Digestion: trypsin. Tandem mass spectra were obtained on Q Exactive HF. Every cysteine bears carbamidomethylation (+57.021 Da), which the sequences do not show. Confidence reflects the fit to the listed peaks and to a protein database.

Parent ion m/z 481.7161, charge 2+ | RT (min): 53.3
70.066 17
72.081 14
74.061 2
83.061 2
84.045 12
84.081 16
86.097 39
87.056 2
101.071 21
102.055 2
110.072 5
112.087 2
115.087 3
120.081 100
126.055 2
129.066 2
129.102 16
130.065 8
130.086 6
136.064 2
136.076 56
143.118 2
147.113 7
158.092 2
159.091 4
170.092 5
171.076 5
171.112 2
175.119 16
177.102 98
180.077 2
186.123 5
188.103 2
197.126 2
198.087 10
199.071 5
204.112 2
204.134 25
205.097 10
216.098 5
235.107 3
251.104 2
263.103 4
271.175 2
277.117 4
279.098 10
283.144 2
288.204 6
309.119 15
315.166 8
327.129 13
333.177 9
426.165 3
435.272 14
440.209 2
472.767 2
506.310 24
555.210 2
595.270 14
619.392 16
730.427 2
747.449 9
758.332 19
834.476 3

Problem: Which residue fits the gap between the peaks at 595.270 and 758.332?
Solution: Delta = 163.062; match: tyrosine (Y) (residue mass 163.063).

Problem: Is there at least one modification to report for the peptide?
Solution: None.

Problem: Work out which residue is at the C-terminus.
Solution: It is lysine (K).

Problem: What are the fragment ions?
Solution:
mz,ion
147.113,y1 +K
204.134,y2 +G
333.177,y3 +E
595.270,y5 +DF
758.332,y6 +Y
205.097,b2 +GF
129.102,y1-H2O
130.086,y1-NH3
186.123,y2-H2O
315.166,y3-H2O
177.102,a2
235.107,int. DF-CO
251.104,int. YD-CO
263.103,int. DF
277.117,int. FE
279.098,int. YD
426.165,int. FYD
555.210,int. YDFE
84.045,Imm-E-H2O
84.081,Imm-K-NH3
102.055,Imm-E
120.081,Imm-F
136.076,Imm-Y

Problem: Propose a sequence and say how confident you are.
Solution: GFYDFEGK
Certainty: very high
Close rivals: -
Further peaks fit a co-eluting peptide: QSQLAFLR (2+), giving y1 175.119, b2 216.098, y2 288.204, y3 435.272, y4 506.310, y5 619.392, y6 747.449, y7 834.476